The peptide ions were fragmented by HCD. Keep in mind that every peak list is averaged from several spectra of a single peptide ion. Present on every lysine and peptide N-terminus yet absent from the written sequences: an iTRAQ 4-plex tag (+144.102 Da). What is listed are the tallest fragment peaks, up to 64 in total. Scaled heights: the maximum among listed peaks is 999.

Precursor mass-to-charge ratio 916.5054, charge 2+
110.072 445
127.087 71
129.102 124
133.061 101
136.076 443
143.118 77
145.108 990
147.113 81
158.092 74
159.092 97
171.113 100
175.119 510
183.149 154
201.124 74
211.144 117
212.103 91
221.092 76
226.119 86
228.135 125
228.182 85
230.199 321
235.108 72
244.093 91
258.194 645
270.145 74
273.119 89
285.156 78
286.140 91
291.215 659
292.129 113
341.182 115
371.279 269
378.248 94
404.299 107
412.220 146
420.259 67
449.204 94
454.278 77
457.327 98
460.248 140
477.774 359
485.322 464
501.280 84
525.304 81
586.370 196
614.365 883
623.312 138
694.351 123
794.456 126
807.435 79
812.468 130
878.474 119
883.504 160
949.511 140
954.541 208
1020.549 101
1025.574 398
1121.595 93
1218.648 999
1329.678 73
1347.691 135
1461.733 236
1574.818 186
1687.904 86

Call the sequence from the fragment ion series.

The precursor ion at m/z 916.5054 carries charge 2+, so its neutral mass is 1830.996 Da.

Start at 19.018 (water plus a proton) and follow the y series from the C-terminus:
y1 175.119: +156.101 = R
y? 460.248: +285.129 = possibly E + R, or V + W (order not shown)
y? 623.312: +163.064 = Y
y? 694.351: +71.039 = A
y? 807.435: +113.084 = L/I
y? 878.474: +71.039 = A
y? 949.511: +71.037 = A
y? 1020.549: +71.038 = A
y? 1121.595: +101.046 = T
y? 1218.648: +97.053 = P
y? 1347.691: +129.043 = E
y? 1461.733: +114.042 = N
y? 1574.818: +113.085 = L/I
Gap from the last y ion to MH+: 257.19 = L/I with the terminal +144.10

Reading the b ions from the N-terminus, with a proton (1.007) as the start:
b1 258.194: +257.187 = L/I with the terminal +144.10
b2 371.279: +113.085 = L/I
b3 485.322: +114.043 = N
b4 614.365: +129.043 = E
b6 812.468: +198.103 = possibly P + T (order not shown)
b7 883.504: +71.036 = A
b8 954.541: +71.037 = A
b9 1025.574: +71.033 = A

That gives LLNEPTAAALAY<285.129>R; these steps do not settle the rest. L = Leu or Ile.

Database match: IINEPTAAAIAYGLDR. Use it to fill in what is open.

285.129 = GLD (calculated 285.132)
Peptide mass: 1830.996 Da (calculated).

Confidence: near certain
Ions assigned: 175.119 y1, 460.248 y4, 623.312 y5, 694.351 y6, 807.435 y7, 878.474 y8, 949.511 y9, 1020.549 y10, 1121.595 y11, 1218.648 y12, 1347.691 y13, 1461.733 y14, 1574.818 y15, 258.194 b1, 371.279 b2, 485.322 b3, 614.365 b4, 812.468 b6, 883.504 b7, 954.541 b8, 1025.574 b9, 158.092 y1-NH3, 273.119 y2-NH3, 1329.678 y13-H2O, 794.456 b6-H2O, 230.199 a1, 457.327 a3, 586.370 a4, 143.118 int GL-CO, 171.113 int GL, 221.092 int YG, 228.135 int IN, 235.108 int AY, 244.093 int NE, 270.145 int PTA, 286.140 int GLD, 292.129 int AYG, 341.182 int PTAA, 412.220 int PTAAA, 449.204 int YGLD, 525.304 int PTAAAI, 136.076 imm. Y, 145.108 whole tag